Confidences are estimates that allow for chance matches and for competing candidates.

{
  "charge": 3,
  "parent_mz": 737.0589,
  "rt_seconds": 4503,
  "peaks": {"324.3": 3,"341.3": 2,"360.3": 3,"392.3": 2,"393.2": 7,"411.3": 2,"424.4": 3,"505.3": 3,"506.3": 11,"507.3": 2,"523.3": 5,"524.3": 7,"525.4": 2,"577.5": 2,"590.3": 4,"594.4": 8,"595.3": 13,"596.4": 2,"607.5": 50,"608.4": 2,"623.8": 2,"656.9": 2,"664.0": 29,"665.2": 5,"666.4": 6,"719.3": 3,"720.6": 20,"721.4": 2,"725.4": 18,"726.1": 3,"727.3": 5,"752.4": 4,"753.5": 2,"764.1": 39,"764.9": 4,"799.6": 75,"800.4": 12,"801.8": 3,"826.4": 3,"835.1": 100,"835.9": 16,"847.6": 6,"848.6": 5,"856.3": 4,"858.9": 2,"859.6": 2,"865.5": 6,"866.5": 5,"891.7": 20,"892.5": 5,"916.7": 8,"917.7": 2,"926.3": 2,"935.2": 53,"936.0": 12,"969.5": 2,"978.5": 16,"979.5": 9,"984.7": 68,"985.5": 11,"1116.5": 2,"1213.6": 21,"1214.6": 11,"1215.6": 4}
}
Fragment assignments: {"b(3)-NH3": 324.3, "b(3)": 341.3, "y(3)": 360.3, "b(4)-NH3": 411.3, "b(5)-H2O": 523.3, "b(5)-NH3": 524.3, "b(5)-NH3 isotope": 525.4, "y(5)": 590.3, "b(6)-H2O": 594.4, "b(6)-NH3": 595.3, "b(6)-NH3 isotope": 596.4, "y(10)^2+": 607.5, "y(11)^2+": 664.0, "b(7)-NH3": 666.4, "y(12)^2+": 720.6, "y(6)": 727.3, "b(8)-H2O": 752.4, "y(13)^2+": 764.1, "y(14)^2+": 799.6, "y(15)^2+": 835.1, "y(7)": 856.3, "b(9)-H2O": 865.5, "y(16)^2+": 891.7, "b(17)-H2O^2+": 916.7, "y(17)^2+": 935.2, "y(8)": 969.5, "b(10)-H2O": 978.5, "b(10)-H2O isotope": 979.5, "y(18)^2+": 984.7, "y(9)": 1116.5, "y(10)": 1213.6, "y(10) isotope": 1214.6}
Putative IDs:
1) QLVSLAASLIPFLEHDDANR [secure]
Molecular formula: C98H157N27O31; Precursor mass error: +0.4 ppm; Measured neutral mass: 2208.155 Da; Residues the ladder does not order: Q1-L2, A18-R20

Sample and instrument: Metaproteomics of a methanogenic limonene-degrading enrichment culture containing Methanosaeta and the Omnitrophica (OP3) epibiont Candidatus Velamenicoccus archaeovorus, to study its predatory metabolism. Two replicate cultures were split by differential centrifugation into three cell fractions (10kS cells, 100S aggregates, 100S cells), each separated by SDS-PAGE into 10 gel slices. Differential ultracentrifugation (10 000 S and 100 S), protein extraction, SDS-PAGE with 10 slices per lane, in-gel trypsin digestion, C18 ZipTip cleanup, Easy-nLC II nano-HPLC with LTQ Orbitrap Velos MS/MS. Protease for the digest: trypsin. Acquisition: CID on LTQ Orbitrap Velos. Fragment m/z values are accurate only to about 0.5.